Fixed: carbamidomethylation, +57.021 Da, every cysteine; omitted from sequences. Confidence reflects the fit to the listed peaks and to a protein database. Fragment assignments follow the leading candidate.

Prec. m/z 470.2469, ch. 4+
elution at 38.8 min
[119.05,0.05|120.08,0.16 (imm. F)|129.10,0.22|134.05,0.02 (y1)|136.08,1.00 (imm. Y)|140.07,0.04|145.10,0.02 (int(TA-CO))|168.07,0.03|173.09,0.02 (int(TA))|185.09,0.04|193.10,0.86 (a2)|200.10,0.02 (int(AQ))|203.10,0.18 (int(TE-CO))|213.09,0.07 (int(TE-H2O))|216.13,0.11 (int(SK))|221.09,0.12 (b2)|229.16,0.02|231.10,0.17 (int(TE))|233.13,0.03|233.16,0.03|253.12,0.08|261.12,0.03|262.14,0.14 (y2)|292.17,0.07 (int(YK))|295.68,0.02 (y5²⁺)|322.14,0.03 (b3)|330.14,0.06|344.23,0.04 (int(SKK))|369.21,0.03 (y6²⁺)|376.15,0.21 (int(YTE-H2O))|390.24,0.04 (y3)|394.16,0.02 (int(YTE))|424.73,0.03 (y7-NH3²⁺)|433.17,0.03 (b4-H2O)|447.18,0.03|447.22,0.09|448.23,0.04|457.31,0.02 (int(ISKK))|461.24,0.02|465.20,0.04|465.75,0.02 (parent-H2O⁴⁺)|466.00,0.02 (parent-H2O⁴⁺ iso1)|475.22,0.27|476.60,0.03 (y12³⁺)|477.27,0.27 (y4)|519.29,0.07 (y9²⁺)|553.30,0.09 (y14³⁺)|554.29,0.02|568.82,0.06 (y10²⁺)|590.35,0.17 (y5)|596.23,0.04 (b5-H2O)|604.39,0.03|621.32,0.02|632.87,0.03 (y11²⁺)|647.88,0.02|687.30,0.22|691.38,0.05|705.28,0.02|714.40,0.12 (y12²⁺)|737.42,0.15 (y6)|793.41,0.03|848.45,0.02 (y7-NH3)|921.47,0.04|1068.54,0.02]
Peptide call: GYTEYKVTAQFISKKD, firm
Intensity explained: 74% | Backbone bonds with an ion: 12 of 15 | Organism: Homo sapiens | Order not fixed by the main ion series: G1-Y2, T8-Q10

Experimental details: Species: Homo sapiens. The technique used to fragment the peptides was HCD.